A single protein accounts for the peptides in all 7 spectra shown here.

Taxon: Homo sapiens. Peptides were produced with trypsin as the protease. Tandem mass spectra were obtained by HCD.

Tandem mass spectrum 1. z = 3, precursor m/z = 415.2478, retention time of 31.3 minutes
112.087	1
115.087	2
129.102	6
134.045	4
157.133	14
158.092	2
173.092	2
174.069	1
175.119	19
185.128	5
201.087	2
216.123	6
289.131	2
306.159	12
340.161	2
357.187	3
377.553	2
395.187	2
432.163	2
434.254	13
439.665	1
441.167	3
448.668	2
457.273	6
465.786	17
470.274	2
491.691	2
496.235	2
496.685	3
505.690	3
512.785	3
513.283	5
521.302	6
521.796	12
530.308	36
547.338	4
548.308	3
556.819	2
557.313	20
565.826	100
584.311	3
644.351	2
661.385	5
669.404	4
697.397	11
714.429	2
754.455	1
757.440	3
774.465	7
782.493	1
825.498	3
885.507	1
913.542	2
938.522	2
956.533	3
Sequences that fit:
1. LAERLNIKMR: 0.99
Peak annotations:
y1	175.119
y2	306.159
y3	434.254
y4	547.338
y5	661.385
y6	774.465
y7^2	465.786
y8^2	530.308
y9^2	565.826
y9^3	377.553
b2	185.128
b4	470.274
b6	697.397
y1-NH3	158.092
y2-NH3	289.131
y5-NH3	644.351
y6-NH3	757.440
y7-NH3	913.542
y7-NH3^2	457.273
y8-H2O^2	521.302
y8-NH3^2	521.796
y9-H2O^2	556.819
y9-NH3^2	557.313
a2	157.133
a6	669.404
AE-CO internal	173.092
AE internal	201.087
AER internal	357.187
R-NH3 immonium	112.087

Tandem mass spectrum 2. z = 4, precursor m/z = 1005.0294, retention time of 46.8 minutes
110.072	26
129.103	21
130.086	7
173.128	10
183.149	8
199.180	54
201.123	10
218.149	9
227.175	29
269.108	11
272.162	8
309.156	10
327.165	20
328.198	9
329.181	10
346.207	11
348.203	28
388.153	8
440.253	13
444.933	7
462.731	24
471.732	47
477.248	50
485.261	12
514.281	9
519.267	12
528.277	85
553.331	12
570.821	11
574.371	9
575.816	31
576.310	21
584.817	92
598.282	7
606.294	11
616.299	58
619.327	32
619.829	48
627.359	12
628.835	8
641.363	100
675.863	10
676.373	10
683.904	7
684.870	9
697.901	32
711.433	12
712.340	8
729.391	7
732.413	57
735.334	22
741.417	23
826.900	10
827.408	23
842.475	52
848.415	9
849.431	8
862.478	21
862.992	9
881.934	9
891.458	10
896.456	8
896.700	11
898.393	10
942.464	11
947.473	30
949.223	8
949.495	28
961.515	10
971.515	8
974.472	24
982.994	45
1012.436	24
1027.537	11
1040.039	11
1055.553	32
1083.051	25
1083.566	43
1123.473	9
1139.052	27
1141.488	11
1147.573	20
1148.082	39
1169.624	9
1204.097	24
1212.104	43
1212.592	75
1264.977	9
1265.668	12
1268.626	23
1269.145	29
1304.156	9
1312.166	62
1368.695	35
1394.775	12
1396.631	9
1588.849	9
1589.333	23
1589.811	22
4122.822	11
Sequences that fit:
1. LLPLHHMPTQLLSIEESLALQKQQKQNYEEMQAK: 0.99
Peak annotations:
y2	218.149
y3	346.207
y4	477.248
y5	606.294
y6	735.334
y7	898.393
y8	1012.436
y11	1396.631
y13^2	826.900
y15^2	947.473
y16^2	982.994
y18^2	1083.051
y19^2	1147.573
y20^2	1212.104
y21^2	1268.626
y22^2	1312.166
y23^2	1368.695
b2	227.175
b5	574.371
b6	711.433
b7	842.475
b10^2	584.817
b11^2	641.363
b12	1394.775
b12^2	697.901
b13^2	741.417
b15^2	862.478
y1-H2O	129.103
y1-NH3	130.086
y2-NH3	201.123
y3-H2O	328.198
y3-NH3	329.181
y9-NH3	1123.473
y14-H2O^2	881.934
y16-NH3^2	974.472
y19-NH3^2	1139.052
b10-H2O^2	575.816
b10-NH3^2	576.310
b13-H2O^2	732.413
b17-H2O^2	961.515
a2	199.180
HM internal	269.108
SLA internal	272.162
PTQ-H2O internal	309.156
PTQ internal	327.165
PLH internal	348.203
PTQL internal	440.253
PLHH internal	485.261
PTQLL internal	553.331
PLHHM internal	616.299
H immonium	110.072
y19^2 13C	1148.082

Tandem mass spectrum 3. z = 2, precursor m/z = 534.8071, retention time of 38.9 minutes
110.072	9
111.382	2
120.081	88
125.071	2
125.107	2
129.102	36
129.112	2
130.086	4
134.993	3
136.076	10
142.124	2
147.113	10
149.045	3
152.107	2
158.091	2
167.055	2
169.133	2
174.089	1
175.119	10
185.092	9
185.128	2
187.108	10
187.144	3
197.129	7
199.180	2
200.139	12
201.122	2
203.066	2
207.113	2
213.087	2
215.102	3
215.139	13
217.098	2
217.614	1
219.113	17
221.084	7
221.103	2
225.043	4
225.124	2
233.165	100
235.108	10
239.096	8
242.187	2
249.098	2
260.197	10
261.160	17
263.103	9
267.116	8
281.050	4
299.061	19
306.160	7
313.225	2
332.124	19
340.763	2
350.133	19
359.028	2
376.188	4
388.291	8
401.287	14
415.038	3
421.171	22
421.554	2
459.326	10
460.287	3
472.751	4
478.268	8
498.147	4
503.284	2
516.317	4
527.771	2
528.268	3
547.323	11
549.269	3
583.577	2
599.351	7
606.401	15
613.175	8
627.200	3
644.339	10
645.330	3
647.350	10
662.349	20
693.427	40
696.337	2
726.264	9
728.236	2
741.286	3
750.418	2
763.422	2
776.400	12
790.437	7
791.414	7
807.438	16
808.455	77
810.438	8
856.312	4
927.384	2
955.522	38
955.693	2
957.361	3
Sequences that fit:
1. IFDSFAKLK: 0.99
Peak annotations:
y1	147.113
y2	260.197
y3	388.291
y4	459.326
y5	606.401
y6	693.427
y7	808.455
y8	955.522
y8^2	478.268
b2	261.160
b3	376.188
y1-H2O	129.102
y1-NH3	130.086
y2-H2O	242.187
y7-H2O	790.437
b7-H2O	791.414
a2	233.165
AK internal	200.139
DS internal	203.066
SF-CO internal	207.113
SF-H2O internal	217.098
FA internal	219.113
SF internal	235.108
FD internal	263.103
AKL internal	313.225
FDS-H2O internal	332.124
FDS internal	350.133
DSFA internal	421.171
F immonium	120.081

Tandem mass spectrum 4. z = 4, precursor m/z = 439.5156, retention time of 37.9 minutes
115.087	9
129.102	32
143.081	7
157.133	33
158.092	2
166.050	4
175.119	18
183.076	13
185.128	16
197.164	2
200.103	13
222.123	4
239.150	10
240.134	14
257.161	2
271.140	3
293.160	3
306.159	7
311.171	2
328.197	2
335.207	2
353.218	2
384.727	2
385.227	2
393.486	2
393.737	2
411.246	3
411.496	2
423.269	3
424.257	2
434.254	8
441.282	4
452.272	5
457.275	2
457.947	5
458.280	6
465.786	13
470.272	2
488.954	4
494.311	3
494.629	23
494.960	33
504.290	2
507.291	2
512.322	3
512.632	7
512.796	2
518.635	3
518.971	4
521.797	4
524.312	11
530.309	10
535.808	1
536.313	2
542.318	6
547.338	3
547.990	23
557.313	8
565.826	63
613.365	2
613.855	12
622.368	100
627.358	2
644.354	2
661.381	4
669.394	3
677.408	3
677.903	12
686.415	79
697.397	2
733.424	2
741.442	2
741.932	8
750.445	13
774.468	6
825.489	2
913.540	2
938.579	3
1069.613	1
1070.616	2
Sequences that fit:
1. LAAQKLAERLNIKMR: 0.99
Peak annotations:
y1	175.119
y2	306.159
y3	434.254
y4	547.338
y5	661.381
y6	774.468
y7^2	465.786
y8^2	530.309
y9^2	565.826
y10^2	622.368
y11^2	686.415
y11^3	457.947
y12^2	750.445
y13^3	524.312
y13^4	393.486
y14^3	547.990
y14^4	411.246
b2	185.128
b5	512.322
b8	825.489
y1-NH3	158.092
y5-NH3	644.354
y7-NH3	913.540
y7-NH3^2	457.275
y8-NH3^2	521.797
y9-NH3^2	557.313
y10-H2O^2	613.365
y10-NH3^2	613.855
y11-H2O^2	677.408
y11-NH3^2	677.903
y12-H2O^2	741.442
y12-NH3^2	741.932
b5-H2O	494.311
a2	157.133
AA-CO internal	115.087
AA internal	143.081
AQ internal	200.103
QK internal	257.161
AAQ internal	271.140
AQK internal	328.197
AQKL internal	441.282
LAER internal	470.272
y13^4 13C	393.737
y14^4 13C	411.496
y11^3 13C	458.280

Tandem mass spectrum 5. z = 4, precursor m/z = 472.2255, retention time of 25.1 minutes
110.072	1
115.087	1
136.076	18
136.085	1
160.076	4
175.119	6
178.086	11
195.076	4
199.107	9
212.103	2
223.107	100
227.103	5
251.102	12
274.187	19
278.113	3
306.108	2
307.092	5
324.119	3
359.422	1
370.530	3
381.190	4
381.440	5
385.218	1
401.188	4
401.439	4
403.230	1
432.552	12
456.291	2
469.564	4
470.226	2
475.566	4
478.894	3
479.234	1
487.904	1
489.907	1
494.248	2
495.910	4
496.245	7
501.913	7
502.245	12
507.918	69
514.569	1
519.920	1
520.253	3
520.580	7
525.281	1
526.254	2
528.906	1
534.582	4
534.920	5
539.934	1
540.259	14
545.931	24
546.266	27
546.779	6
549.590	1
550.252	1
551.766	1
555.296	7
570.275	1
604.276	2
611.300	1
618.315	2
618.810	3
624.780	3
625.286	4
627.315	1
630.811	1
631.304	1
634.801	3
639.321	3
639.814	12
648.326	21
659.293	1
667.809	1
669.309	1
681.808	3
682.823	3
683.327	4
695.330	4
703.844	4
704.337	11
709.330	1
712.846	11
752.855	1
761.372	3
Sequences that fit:
1. SYNPEGESSGRYREVR: 0.99
Peak annotations:
y1	175.119
y2	274.187
y3	403.230
y9^2	555.296
y9^3	370.530
y11^2	648.326
y11^3	432.552
y12^2	712.846
y12^3	475.566
y13^2	761.372
y13^3	507.918
y13^4	381.190
y14^3	545.931
b2	251.102
y3-H2O	385.218
y9-NH3^2	546.779
y10-NH3^2	611.300
y11-H2O^2	639.321
y11-NH3^2	639.814
y12-H2O^2	703.844
y12-NH3^2	704.337
y13-NH3^2	752.855
a2	223.107
PE-CO internal	199.107
NP internal	212.103
PE internal	227.103
YN internal	278.113
Y immonium	136.076
y13^4 13C	381.440
y14^3 13C	546.266

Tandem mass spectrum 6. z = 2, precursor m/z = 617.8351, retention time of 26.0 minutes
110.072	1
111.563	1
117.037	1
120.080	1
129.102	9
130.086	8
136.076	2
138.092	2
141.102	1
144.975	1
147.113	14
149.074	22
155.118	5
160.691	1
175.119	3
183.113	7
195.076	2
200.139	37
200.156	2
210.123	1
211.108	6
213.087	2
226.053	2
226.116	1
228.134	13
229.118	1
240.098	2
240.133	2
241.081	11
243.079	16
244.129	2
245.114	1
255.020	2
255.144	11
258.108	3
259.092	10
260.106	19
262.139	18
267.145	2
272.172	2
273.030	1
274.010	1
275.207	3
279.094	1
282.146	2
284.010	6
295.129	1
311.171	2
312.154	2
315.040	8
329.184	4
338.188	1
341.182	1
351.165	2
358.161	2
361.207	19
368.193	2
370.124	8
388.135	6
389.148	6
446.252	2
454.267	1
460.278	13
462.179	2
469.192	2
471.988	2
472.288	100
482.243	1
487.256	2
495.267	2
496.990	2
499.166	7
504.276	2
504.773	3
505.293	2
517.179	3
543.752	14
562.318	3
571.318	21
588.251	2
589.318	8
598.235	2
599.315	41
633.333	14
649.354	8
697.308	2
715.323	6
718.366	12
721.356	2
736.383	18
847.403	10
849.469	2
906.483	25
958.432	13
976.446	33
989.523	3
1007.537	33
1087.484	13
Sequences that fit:
1. NLTGLSSGTEKK: 0.99
Peak annotations:
y1	147.113
y2	275.207
y4	505.293
y5	562.318
y6	649.354
y7	736.383
y8	849.469
y9	906.483
y10	1007.537
y10^2	504.276
b2	228.134
b3	329.184
y1-H2O	129.102
y1-NH3	130.086
y7-H2O	718.366
y10-H2O	989.523
y10-H2O^2	495.267
b2-H2O	210.123
b2-NH3	211.108
b3-H2O	311.171
b3-NH3	312.154
b4-H2O	368.193
a2	200.139

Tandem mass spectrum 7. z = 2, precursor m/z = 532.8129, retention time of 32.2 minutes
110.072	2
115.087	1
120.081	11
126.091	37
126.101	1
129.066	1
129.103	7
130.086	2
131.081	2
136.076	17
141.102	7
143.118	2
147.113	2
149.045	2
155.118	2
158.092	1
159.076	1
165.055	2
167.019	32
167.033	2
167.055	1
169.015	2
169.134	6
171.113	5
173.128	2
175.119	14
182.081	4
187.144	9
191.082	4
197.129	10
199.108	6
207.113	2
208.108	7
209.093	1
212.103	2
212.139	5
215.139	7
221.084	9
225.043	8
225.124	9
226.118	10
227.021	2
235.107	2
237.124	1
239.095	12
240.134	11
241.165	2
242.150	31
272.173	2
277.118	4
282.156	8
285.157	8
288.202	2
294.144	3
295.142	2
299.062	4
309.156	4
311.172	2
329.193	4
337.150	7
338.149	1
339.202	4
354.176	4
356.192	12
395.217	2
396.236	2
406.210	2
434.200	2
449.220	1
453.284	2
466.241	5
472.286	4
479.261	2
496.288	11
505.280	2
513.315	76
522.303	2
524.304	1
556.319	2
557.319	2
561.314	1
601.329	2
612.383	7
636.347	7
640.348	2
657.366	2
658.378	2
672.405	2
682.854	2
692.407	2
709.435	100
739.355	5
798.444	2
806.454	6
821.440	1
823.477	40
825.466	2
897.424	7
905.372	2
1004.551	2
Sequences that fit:
1. (ac)-AKNPVPQLR: 0.98
Peak annotations:
y1	175.119
y2	288.202
y4	513.315
y5	612.383
y6	709.435
y7	823.477
b2	242.150
b3	356.192
y1-NH3	158.092
y4-NH3	496.288
y6-NH3	692.407
y7-NH3	806.454
b2-NH3	225.124
p-NH3^2	524.304
PV-CO internal	169.134
PV internal	197.129
NP internal	212.103
PQ internal	226.118
NPV internal	311.172
PQL internal	339.202

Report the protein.
DNA-directed RNA polymerase II subunit GRINL1A (POLR2M, P0CAP2).

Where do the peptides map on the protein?
IFDSFAKLK (51-59), NLTGLSSGTEKK (217-228), AKNPVPQLR (239-247), LLPLHHMPTQLLSIEESLALQKQQKQNYEEMQAK (293-326), LAAQKLAERLNIKMR (327-341), LAERLNIKMR (332-341), SYNPEGESSGRYREVR (342-357).

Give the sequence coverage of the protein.
Covered: 95 of 368 residues = 26%.